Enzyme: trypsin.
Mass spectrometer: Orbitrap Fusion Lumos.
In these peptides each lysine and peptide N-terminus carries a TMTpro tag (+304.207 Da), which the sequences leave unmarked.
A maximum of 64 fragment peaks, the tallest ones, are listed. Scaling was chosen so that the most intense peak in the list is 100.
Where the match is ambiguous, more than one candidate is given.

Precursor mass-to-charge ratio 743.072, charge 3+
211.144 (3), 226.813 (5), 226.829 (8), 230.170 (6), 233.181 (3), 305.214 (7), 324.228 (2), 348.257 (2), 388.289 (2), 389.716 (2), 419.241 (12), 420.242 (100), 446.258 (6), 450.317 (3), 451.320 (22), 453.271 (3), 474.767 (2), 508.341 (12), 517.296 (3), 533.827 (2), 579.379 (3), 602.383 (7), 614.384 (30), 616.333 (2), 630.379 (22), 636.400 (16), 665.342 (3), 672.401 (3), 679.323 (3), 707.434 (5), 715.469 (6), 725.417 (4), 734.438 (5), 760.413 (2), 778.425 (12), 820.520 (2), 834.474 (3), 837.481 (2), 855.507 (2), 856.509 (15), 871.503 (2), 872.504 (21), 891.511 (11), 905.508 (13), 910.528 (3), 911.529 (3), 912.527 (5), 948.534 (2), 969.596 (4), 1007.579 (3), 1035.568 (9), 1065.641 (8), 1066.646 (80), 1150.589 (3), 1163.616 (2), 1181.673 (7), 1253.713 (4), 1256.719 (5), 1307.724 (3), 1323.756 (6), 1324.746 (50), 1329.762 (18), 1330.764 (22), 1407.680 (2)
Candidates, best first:
* EGSSLLGSDAGELAGAGK (prob. 99%)
Mods: only the fixed ones; Matched intensity: 18%; Bonds covered: 12 of 17; Neutral mass: 2226.194 Da; Order not shown by the fragments: E1-S4, A10-E12
Annotation:
211.144 3 n/a
226.813 5 n/a
226.829 8 n/a
230.170 6 n/a
233.181 3 n/a
305.214 7 tag ion
324.228 2 n/a
348.257 2 n/a
388.289 2 n/a
389.716 2 n/a
419.241 12 n/a
420.242 100 n/a
446.258 6 n/a
450.317 3 n/a
451.320 22 y1
453.271 3 n/a
474.767 2 n/a
508.341 12 y2
517.296 3 n/a
533.827 2 n/a
579.379 3 y3
602.383 7 n/a
614.384 30 n/a
616.333 2 n/a
630.379 22 n/a
636.400 16 y4
665.342 3 b4
672.401 3 n/a
679.323 3 n/a
707.434 5 y5
715.469 6 n/a
725.417 4 n/a
734.438 5 n/a
760.413 2 b5-H2O
778.425 12 b5
820.520 2 y6
834.474 3 n/a
837.481 2 n/a
855.507 2 n/a
856.509 15 n/a
871.503 2 n/a
872.504 21 n/a
891.511 11 b6
905.508 13 n/a
910.528 3 n/a
911.529 3 n/a
912.527 5 n/a
948.534 2 b7
969.596 4 n/a
1007.579 3 n/a
1035.568 9 b8
1065.641 8 n/a
1066.646 80 n/a
1150.589 3 b9
1163.616 2 n/a
1181.673 7 n/a
1253.713 4 n/a
1256.719 5 n/a
1307.724 3 n/a
1323.756 6 n/a
1324.746 50 n/a
1329.762 18 n/a
1330.764 22 n/a
1407.680 2 b12